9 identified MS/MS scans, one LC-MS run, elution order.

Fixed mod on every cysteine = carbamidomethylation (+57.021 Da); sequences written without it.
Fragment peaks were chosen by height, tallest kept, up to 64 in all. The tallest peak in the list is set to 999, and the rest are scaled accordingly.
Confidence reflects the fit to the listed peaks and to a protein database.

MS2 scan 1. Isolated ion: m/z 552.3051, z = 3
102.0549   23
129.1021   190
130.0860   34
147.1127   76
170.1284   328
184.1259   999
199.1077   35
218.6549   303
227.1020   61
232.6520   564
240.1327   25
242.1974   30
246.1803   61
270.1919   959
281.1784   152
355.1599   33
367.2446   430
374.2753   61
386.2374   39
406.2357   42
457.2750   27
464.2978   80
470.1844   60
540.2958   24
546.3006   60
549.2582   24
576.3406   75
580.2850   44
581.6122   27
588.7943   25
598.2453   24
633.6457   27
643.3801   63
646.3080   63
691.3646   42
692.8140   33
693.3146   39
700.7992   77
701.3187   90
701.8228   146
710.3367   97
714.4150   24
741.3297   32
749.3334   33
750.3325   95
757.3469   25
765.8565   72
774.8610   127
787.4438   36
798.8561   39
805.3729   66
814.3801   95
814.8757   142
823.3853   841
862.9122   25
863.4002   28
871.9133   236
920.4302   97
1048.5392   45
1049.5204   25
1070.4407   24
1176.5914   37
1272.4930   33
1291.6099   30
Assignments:
a1	102.0549
y1-H2O	129.1021
y1-NH3	130.0860
y1	147.1127
y4	386.2374
y9++	406.2357
y5	457.2750
precursor-H2O+++	546.3006
y7	643.3801
y8	714.4150
Proposed peptides:
#1 EEVKKETPASVAPAAK [strong]
PTMs: none
Error: -0.2 ppm
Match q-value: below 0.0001
From protein: Translation initiation factor IF-2 (infB, A0A415NFG4)

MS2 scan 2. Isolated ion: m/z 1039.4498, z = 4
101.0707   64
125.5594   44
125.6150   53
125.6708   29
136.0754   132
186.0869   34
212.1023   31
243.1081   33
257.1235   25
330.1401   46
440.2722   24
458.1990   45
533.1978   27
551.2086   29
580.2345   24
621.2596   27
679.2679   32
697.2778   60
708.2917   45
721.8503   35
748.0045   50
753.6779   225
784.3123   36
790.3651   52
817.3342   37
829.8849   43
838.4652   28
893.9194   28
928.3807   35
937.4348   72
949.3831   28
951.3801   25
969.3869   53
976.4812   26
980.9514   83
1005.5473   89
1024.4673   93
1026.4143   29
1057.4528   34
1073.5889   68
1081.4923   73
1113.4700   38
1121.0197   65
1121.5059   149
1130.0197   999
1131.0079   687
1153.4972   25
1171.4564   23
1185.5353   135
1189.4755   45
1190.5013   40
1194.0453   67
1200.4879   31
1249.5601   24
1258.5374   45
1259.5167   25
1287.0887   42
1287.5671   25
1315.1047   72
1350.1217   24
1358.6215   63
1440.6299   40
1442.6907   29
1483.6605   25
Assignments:
Imm-Q	101.0707
Imm-Y	136.0754
internal-GQ	186.0869
internal-PN	212.1023
internal-GQG	243.1081
internal-QQ	257.1235
internal-SGQG	330.1401
y3	440.2722
b6-H2O	551.2086
b7-H2O	679.2679
b7	697.2778
y13++	721.8503
y21+++	753.6779
b8	784.3123
y15++	829.8849
y7	838.4652
y16++	893.9194
y17++	937.4348
b10-H2O	951.3801
b10	969.3869
y18++	980.9514
y19++	1024.4673
b11	1026.4143
y20++	1081.4923
y21-H2O++	1121.0197
y21-NH3++	1121.5059
y21++	1130.0197
y33+++	1153.4972
b12-H2O	1171.4564
y22-NH3++	1185.5353
b12	1189.4755
y22++	1194.0453
y23-NH3++	1249.5601
y25++	1315.1047
y26++	1358.6215
y13	1442.6907
y28++	1483.6605
Proposed peptides:
#1 SSSGSYQSGQGYSYSGGQQPNSSSQTDEGTTSEGNNIHRK [strong]
PTMs: none
Error: -0.4 ppm
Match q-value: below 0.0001
From protein: DUF4834 family protein (DWX27_11495, A0A3E4KT34)

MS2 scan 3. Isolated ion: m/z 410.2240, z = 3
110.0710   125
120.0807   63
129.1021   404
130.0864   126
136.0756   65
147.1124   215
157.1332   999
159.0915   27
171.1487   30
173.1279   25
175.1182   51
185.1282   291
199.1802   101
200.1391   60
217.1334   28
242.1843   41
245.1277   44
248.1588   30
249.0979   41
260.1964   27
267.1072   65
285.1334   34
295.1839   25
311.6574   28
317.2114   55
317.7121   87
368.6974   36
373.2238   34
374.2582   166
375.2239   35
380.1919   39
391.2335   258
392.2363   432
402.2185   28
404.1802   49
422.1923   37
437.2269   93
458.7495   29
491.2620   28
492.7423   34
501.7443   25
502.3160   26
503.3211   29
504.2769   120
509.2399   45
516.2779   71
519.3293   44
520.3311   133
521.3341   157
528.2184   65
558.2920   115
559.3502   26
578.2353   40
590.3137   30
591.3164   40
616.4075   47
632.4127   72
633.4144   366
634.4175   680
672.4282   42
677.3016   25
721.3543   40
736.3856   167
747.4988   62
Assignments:
Imm-H	110.0710
y1-H2O	129.1021
y1-NH3	130.0864
Imm-Y	136.0756
y1	147.1124
a2	199.1802
y2	248.1588
y5-NH3++	311.6574
y6++	368.6974
y7++	437.2269
b8++	491.2620
y8-H2O++	492.7423
y8++	501.7443
y9++	558.2920
y6	736.3856
Proposed peptides:
#1 LLEHPEYVTK [very strong]
PTMs: none
Error: +0.2 ppm
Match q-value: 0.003

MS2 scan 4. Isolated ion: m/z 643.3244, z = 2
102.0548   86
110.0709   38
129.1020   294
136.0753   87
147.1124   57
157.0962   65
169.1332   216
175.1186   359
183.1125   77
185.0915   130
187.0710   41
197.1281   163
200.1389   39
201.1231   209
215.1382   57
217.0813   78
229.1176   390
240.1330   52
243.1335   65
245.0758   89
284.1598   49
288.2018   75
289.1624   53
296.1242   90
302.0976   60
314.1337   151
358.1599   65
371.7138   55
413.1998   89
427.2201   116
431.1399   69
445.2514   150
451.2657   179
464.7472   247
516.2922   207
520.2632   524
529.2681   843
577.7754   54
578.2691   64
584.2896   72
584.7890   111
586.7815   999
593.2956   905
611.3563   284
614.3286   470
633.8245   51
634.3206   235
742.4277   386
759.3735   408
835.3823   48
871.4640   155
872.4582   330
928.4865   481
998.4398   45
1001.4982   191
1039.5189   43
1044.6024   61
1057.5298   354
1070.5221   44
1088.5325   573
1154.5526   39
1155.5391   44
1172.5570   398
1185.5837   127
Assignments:
Imm-E	102.0548
Imm-Y	136.0753
y1	175.1186
internal-EG	187.0710
a2	201.1231
internal-DE-CO	217.0813
b2	229.1176
internal-DE	245.0758
y2	288.2018
internal-DEG	302.0976
b3	358.1599
y5++	371.7138
internal-DEGE	431.1399
y3	451.2657
y7++	464.7472
y8-H2O++	520.2632
y8++	529.2681
y9-H2O++	577.7754
y9-NH3++	578.2691
y9++	586.7815
y4	614.3286
precursor-H2O++	634.3206
y5	742.4277
b7	835.3823
y6	871.4640
y7	928.4865
b8	998.4398
y8-H2O	1039.5189
y8	1057.5298
y9-H2O	1154.5526
y9-NH3	1155.5391
y9	1172.5570
Proposed peptides:
#1 IDEGEKYYLR [very strong]
PTMs: none
Error: -0.6 ppm
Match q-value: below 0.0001

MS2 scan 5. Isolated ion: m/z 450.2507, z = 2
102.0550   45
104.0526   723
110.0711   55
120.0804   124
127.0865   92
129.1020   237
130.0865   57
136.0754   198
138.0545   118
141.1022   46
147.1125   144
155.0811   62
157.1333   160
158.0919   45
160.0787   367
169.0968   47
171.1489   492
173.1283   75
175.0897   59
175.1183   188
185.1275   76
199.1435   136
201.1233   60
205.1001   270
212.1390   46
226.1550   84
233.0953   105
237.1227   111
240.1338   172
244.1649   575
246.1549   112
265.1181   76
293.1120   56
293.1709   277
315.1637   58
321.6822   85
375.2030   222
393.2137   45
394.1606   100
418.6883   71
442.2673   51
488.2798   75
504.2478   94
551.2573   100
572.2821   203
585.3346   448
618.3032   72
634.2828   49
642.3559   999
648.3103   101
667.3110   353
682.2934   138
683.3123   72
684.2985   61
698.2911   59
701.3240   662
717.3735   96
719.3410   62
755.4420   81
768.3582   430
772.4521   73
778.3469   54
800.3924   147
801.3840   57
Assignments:
Imm-E	102.0550
y1-NH3	158.0919
y1	175.1183
b3-H2O	240.1338
y2	246.1549
y5++	293.1709
b4	315.1637
y6++	321.6822
y3	375.2030
y4	488.2798
y5	585.3346
y6	642.3559
y7	755.4420
Proposed peptides:
#1 GSIGPLEAR [very strong]
PTMs: none
Error: -0.4 ppm
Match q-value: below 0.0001

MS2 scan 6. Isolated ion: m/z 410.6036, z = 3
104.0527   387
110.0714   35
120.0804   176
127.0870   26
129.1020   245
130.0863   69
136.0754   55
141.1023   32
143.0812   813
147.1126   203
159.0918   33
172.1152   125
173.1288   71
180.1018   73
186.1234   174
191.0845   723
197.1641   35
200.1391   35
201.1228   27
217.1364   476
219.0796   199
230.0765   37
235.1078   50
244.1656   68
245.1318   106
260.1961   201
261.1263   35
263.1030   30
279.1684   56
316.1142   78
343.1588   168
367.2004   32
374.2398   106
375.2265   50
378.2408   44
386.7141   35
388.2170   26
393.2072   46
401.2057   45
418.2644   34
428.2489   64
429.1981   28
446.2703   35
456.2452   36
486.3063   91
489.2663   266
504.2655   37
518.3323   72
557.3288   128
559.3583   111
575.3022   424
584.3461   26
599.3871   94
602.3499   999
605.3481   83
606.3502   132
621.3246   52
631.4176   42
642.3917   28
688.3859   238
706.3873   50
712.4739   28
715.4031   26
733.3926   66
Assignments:
y1-H2O	129.1020
y1-NH3	130.0863
Imm-Y	136.0754
y1	147.1126
y2	244.1656
y4	486.3063
b4	518.3323
y5	599.3871
b5	631.4176
y6	712.4739
Proposed peptides:
#1 KIYILLNKPK [strong]
PTMs: none
Error: -1.4 ppm
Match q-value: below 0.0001
Looks chimeric with: MLAEDLK [z=2] - b2 245.1318, y2 260.1961, y3 375.2265, y4 504.2655, y5 575.3022, y6 688.3859

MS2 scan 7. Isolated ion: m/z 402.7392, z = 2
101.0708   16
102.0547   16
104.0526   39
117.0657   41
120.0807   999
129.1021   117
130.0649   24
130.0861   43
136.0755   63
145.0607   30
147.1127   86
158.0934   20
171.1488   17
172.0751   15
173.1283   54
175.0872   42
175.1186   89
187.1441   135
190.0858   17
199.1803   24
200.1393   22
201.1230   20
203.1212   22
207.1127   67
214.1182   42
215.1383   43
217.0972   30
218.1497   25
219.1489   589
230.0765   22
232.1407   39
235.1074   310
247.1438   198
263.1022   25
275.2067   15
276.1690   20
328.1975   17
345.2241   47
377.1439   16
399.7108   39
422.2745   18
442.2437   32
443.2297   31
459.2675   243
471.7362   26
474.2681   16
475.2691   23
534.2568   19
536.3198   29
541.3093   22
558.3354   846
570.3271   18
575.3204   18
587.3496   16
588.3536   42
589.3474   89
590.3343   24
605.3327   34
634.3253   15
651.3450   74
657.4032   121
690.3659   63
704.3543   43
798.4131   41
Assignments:
Imm-F	120.0807
y1-NH3	158.0934
y1	175.1186
internal-VN	214.1182
a2	219.1489
y2	232.1407
b2	247.1438
b3-H2O	328.1975
y3	345.2241
b4-H2O	442.2437
b4-NH3	443.2297
y4	459.2675
y5-NH3	541.3093
y5	558.3354
y6	657.4032
Proposed peptides:
#1 FVVNIGR [very strong]
PTMs: none
Error: -1.9 ppm
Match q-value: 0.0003
Looks chimeric with: DFGSFDNFKK [z=3] - y1 147.1127, b2 263.1022, y2 275.2067, y3 422.2745, y4 536.3198, y5 651.3450, y6 798.4131

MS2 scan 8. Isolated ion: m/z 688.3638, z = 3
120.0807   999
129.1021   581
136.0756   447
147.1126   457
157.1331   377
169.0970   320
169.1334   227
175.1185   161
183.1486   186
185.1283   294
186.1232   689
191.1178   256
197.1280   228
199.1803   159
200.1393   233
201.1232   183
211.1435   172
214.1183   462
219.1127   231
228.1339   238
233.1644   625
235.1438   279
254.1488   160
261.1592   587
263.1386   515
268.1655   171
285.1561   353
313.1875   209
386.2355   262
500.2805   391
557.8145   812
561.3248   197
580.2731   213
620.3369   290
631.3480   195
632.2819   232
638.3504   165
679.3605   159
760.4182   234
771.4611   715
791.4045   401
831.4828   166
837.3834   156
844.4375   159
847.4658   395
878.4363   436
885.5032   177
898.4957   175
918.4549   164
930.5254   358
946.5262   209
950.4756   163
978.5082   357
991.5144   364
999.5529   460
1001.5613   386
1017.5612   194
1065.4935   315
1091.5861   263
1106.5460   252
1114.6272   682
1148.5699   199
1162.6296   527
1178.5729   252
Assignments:
Imm-F	120.0807
y1-H2O	129.1021
y1	147.1126
a2	191.1178
b2	219.1127
y7++	386.2355
y5	561.3248
y7	771.4611
y8	885.5032
b9	1065.4935
b10	1178.5729
Proposed peptides:
#1 FATEIKEMDINPLLATEK [strong]
PTMs: none
Error: +1.9 ppm
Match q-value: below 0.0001
Looks chimeric with: GVLDLSPNEYLR [z=2] - y1 175.1185, y6 791.4045, y7 878.4363, y8 991.5144, y9 1106.5460

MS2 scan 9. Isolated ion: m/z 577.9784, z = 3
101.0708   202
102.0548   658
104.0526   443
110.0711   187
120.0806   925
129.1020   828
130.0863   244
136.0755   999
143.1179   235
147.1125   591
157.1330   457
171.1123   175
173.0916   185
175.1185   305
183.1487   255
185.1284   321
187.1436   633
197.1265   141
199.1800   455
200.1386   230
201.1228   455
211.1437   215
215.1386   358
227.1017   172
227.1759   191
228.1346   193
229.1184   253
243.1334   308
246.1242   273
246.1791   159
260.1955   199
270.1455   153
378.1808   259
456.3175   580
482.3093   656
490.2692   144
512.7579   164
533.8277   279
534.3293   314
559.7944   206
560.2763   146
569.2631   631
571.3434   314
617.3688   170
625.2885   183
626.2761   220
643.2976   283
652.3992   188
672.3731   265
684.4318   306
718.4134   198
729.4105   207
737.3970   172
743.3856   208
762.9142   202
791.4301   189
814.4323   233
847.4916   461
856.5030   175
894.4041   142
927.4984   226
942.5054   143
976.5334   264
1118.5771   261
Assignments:
Imm-E	102.0548
y1-H2O	129.1020
y1-NH3	130.0863
Imm-Y	136.0755
a2	143.1179
y1	147.1125
b2	171.1123
y2	246.1791
y4	456.3175
y5	571.3434
b7-H2O	625.2885
b7-NH3	626.2761
b7	643.2976
y6	684.4318
y7	847.4916
y8	976.5334
Proposed peptides:
#1 LGDNATAIEYLDPIVK [very strong]
PTMs: none
Error: +2.5 ppm
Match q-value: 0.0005

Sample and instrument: Cleavage enzyme: trypsin. Instrument = Orbitrap Exploris 480; fragmentation = HCD.